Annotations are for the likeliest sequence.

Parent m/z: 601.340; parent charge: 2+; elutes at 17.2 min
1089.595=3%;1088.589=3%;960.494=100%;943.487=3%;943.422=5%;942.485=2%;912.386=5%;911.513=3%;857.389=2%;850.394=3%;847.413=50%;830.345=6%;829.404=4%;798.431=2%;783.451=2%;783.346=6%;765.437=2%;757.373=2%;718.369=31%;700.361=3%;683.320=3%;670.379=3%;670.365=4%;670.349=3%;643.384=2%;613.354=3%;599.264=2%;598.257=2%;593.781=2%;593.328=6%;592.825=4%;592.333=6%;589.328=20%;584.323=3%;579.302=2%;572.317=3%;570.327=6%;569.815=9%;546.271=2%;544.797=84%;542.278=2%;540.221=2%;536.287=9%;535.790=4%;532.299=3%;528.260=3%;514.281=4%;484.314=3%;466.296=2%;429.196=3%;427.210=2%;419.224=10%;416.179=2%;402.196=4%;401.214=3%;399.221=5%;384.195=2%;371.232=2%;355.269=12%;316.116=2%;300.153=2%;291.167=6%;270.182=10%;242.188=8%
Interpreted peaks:
m/z 291.167: y3
m/z 419.224: y4
m/z 532.299: y5
m/z 589.328: y6
m/z 718.369: y7
m/z 847.413: y8
m/z 960.494: y9
m/z 1088.589: y10
m/z 544.797: y10^2
m/z 242.188: b2
m/z 355.269: b3
m/z 484.314: b4
m/z 613.354: b5
m/z 670.379: b6
m/z 783.451: b7
m/z 911.513: b8
m/z 401.214: y4-H2O
m/z 402.196: y4-NH3
m/z 700.361: y7-H2O
m/z 829.404: y8-H2O
m/z 942.485: y9-H2O
m/z 535.790: y10-H2O^2
m/z 536.287: y10-NH3^2
m/z 466.296: b4-H2O
m/z 765.437: b7-H2O
m/z 592.333: p-H2O^2
m/z 592.825: p-NH3^2
m/z 300.153: EGI internal
m/z 429.196: LEEG internal
m/z 593.328: p-NH3^2 M+1
m/z 1089.595: y10 M+1
Matches:
  IKLEEGIQSGK [0.99]
Modified residues: none; Molecular formula: C52H92N14O18; Calculated mass: 1200.6714 Da; Explained intensity: 78%; Bonds covered: 8 of 10; Stretches of unproven order: S9-K11

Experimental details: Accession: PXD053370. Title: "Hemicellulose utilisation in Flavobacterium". Sample source (organism): Flavobacterium sp. F52. Experimental condition: material: whole cells; medium: minimal A medium with glucose. Protease used: trypsin. These spectra were measured on Orbitrap Fusion.